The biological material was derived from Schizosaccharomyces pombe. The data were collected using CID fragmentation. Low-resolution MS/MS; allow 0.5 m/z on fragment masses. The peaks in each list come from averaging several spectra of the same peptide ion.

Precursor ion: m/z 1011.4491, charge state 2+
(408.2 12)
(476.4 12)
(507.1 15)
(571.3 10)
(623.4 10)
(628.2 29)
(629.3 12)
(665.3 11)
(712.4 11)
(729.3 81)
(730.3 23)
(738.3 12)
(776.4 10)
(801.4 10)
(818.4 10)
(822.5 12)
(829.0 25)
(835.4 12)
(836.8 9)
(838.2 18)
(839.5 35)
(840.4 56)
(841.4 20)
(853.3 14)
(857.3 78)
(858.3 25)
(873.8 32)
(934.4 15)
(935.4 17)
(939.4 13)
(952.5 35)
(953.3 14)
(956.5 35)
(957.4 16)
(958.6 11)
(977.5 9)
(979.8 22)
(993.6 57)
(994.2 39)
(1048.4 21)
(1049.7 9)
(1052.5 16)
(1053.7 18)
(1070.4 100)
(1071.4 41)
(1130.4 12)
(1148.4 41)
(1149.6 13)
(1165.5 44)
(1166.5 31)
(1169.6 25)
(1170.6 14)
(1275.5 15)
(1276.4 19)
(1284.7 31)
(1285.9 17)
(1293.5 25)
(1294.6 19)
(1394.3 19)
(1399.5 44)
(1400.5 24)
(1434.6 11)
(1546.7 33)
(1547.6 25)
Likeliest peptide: FEAQFDDVNVQTGYM(ox)NK - 99%
Modifications: oxidation on M15
Bonds covered: 13 of 16
Species: Schizosaccharomyces pombe
Order not shown by the fragments: F1-E2, M15-K17
Peak labels: 408.2 -> y3 | 571.3 -> y4 | 628.2 -> y5 | 729.3 -> y6 | 857.3 -> y7 | 956.5 -> y8 | 1070.4 -> y9 | 1169.6 -> y10 | 1284.7 -> y11 | 1399.5 -> y12 | 1546.7 -> y13 | 838.2 -> y14++ | 873.8 -> y15++ | 476.4 -> b4 | 623.4 -> b5 | 738.3 -> b6 | 853.3 -> b7 | 952.5 -> b8 | 1165.5 -> b10 | 1293.5 -> b11 | 939.4 -> y8-NH3 | 1052.5 -> y9-H2O | 835.4 -> b7-H2O | 934.4 -> b8-H2O | 935.4 -> b8-NH3 | 1048.4 -> b9-H2O | 1275.5 -> b11-H2O | 1276.4 -> b11-NH3 | 1434.6 -> b13-NH3 | 629.3 -> y5 isotope | 730.3 -> y6 isotope | 858.3 -> y7 isotope | 957.4 -> y8 isotope | 1071.4 -> y9 isotope | 1166.5 -> b10 isotope | 1170.6 -> y10 isotope | 1294.6 -> b11 isotope | 1400.5 -> y12 isotope | 1547.6 -> y13 isotope